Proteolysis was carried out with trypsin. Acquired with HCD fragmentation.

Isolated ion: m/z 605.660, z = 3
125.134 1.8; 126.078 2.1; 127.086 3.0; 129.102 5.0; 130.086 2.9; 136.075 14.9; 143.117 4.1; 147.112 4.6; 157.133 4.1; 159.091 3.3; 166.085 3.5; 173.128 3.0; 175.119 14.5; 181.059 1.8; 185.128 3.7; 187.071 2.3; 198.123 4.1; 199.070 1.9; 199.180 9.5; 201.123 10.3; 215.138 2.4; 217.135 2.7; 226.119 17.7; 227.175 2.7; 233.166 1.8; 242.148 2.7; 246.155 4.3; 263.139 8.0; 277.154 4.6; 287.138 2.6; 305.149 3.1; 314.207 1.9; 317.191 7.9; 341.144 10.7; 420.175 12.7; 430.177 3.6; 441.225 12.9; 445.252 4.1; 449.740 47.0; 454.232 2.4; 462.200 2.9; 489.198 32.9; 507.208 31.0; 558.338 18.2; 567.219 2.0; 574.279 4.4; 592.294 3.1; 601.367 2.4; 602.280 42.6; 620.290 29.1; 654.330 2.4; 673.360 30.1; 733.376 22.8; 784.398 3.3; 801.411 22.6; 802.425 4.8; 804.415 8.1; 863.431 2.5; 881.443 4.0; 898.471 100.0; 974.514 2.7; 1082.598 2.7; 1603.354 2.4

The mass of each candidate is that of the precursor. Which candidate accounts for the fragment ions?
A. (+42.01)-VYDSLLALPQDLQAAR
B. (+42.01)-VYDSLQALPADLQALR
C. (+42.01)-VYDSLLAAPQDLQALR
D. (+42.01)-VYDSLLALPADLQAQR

Answer: A, (+42.01)-VYDSLLALPQDLQAAR.

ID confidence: 0.99
Labelled peaks:
898.471  y8
449.740  y8^2
602.280  b5-18
489.198  b4-18
507.208  b4
673.360  y6
620.290  b5
733.376  b6
801.411  y7
558.338  y5
226.119  int. PQ
136.075  Imm-Y
175.119  y1
441.225  y8-17^2
420.175  b3
341.144  int. PQD
201.123  int. SL
199.180  int. LL-28
804.415  b7
317.191  y3
277.154  a2
246.155  y2
445.252  y4
157.133  int. LA-28
198.123  int. PQ-28
881.443  y8-17
185.128  int. LA
784.398  y7-17
305.149  b2
592.294  a5
173.128  int. SL-28
227.175  int. LL
242.148  int. LQ
1082.598  y10
287.138  b2-18
454.232  int. LPQD
314.207  int. SLL